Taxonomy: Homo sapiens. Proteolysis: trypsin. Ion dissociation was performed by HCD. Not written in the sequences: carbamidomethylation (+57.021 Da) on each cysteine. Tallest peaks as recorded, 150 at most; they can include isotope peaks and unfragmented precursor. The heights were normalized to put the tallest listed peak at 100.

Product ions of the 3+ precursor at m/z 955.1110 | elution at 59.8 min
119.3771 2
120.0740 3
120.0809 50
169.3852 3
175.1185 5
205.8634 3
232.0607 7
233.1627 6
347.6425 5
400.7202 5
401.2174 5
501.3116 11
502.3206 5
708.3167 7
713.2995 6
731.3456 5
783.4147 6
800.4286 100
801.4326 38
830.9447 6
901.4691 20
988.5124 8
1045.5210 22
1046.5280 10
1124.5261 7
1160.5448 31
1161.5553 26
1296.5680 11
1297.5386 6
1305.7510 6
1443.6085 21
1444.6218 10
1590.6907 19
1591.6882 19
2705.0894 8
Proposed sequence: FTDAGFEHYDLFFIDGSTPSDNIVR
Conf.: good, 90%
Monoisotopic mass: 2862.3137 Da
Mass error: -0.9 ppm
Explained intensity: 83%
Species: Homo sapiens
Precursor neutral mass: 2862.311 Da
Explained peaks: 120.0809 [immonium F], 175.1185 [y1], 400.7202 [y7^2], 501.3116 [y4], 713.2995 [b12-H2O^2], 783.4147 [y7-NH3], 800.4286 [y7], 801.4326 [y7+i], 901.4691 [y8], 988.5124 [y9], 1045.5210 [y10], 1046.5280 [y10+i], 1160.5448 [y11], 1161.5553 [y11+i], 1296.5680 [b11], 1443.6085 [b12], 1444.6218 [b12+i], 1590.6907 [b13], 1591.6882 [b13+i]